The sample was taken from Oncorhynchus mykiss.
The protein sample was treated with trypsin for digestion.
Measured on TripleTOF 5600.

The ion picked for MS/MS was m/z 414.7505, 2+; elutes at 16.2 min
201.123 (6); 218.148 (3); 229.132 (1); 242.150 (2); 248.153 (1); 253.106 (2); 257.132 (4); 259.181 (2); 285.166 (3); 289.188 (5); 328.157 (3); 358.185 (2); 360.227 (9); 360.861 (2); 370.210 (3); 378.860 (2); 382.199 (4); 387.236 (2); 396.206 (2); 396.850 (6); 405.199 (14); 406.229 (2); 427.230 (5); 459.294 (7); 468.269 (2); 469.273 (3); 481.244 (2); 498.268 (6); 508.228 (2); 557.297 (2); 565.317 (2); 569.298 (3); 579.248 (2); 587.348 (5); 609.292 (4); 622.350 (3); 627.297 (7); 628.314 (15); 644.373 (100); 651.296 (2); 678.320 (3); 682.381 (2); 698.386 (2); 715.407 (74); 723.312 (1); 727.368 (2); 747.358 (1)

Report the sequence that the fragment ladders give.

The precursor at m/z 414.7505 with charge 2+ has a neutral mass of 827.486 Da.

Reading the y ions from the C-terminus, with water plus a proton (19.018) as the start:
y2 218.148: +199.130 = possibly A + K
y3 289.188: +71.040 = A
y4 360.227: +71.039 = A
y5 459.294: +99.067 = V
y6 587.348: +128.054 = Q
y7 644.373: +57.025 = G
y8 715.407: +71.034 = A
Intact peptide (MH+) less the final y ion: 113.09 = L/I

Beginning at a proton (1.007), read the b ions from the N-terminus:
b(n) 242.150: +241.143 = possibly L/I + Q
b(n) 370.210: +128.060 = Q
b(n) 469.273: +99.063 = V
b(n) 682.381: +213.108 = possibly G + R, or N + V
Final b -> MH+ less water: 128.10 = K

Across the two ladders, b 682.381 to the complement of y 218.148: 71.03 = A

For the matched peptide, IAGQVAAAK, the calculated mass is 827.487 Da. The mass differences alone cannot distinguish L from I.

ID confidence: 99%
Ion assignments: [(201.123, "y2-NH3"), (218.148, "y2"), (242.150, "b3"), (289.188, "y3"), (360.227, "y4"), (370.210, "b4"), (459.294, "y5"), (469.273, "b5"), (587.348, "y6"), (644.373, "y7"), (682.381, "b8"), (698.386, "y8-NH3"), (715.407, "y8")]